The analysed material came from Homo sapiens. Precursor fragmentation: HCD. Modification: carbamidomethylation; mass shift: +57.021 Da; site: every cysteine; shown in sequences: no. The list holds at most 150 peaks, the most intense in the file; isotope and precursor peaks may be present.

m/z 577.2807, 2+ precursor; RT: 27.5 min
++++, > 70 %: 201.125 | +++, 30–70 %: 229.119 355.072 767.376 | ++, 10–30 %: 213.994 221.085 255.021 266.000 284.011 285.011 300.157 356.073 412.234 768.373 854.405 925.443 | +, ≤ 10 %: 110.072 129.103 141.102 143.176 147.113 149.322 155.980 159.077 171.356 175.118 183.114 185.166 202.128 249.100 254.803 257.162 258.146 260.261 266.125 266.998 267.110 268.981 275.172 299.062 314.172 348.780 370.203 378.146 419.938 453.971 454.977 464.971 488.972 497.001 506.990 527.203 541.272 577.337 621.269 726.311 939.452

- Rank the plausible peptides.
  DLASPEEHQK
Estimated confidence: 99%

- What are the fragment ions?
  201.13: a2, 229.12: b2, 767.38: y6, 854.41: y7, 300.16: b3, 768.37: y6 13C, 925.44: y8, 412.23: y3, 621.27: int. PEEHQ, 541.27: y4, 249.10: int. EH-H2O, 202.13: a2 13C, 129.10: y1-H2O, 266.13: int. HQ, 258.15: y2-NH3, 110.07: immonium H, 267.11: int. EH, 275.17: y2, 257.16: y2-H2O, 159.08: int. AS, 147.11: y1

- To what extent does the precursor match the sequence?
  Compared with the calculated m/z (577.2778), the error amounts to +5.0 ppm.

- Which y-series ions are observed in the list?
  y1, y2, y3, y4, y6, y7 and y8.

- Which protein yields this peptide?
  Protein PALS1 (PALS1, Q8N3R9), residues 22 to 31.